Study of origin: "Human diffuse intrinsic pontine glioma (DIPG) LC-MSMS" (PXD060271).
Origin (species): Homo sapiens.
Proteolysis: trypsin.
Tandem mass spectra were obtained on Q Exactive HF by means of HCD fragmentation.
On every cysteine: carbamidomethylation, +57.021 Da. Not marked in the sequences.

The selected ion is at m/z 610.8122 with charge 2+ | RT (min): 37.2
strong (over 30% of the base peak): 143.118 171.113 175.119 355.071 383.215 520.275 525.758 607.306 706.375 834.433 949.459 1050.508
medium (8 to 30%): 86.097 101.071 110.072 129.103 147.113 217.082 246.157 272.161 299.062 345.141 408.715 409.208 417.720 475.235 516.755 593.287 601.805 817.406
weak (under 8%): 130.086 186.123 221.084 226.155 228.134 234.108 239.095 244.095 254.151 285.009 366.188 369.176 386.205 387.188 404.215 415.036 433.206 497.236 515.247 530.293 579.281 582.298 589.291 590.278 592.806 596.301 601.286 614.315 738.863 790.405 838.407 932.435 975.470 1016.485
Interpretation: GLTDQVSHHAR
Conf.: secure
Could also be: none found
Modified residues: none; Monoisotopic mass: 1219.6058 Da; Error: +3.3 ppm; Bond coverage: 10 of 10; Cleavage: one end was not made by the enzyme; Residues the ladder does not order: none
Annotated peaks:
86.097  immonium L/I
101.071  immonium Q
110.072  immonium H
143.118  a2
171.113  b2
175.119  y1
217.082  int(TD)
228.134  int(QV)
244.095  int(DQ)
246.157  y2
254.151  b3-H2O
272.161  b3
345.141  int(TDQ)
366.188  y3-NH3
369.176  b4-H2O
383.215  y3
387.188  b4
408.715  y7-H2O++
409.208  y7-NH3++
417.720  y7++
475.235  y8++
497.236  b5-H2O
515.247  b5
516.755  y9-H2O++
520.275  y4
525.758  y9++
582.298  y10++
589.291  y5-H2O
590.278  y5-NH3
596.301  b6-H2O
601.805  p-H2O++
607.306  y5
614.315  b6
706.375  y6
817.406  y7-NH3
834.433  y7
838.407  b8
932.435  y8-NH3
949.459  y8
975.470  b9
1050.508  y9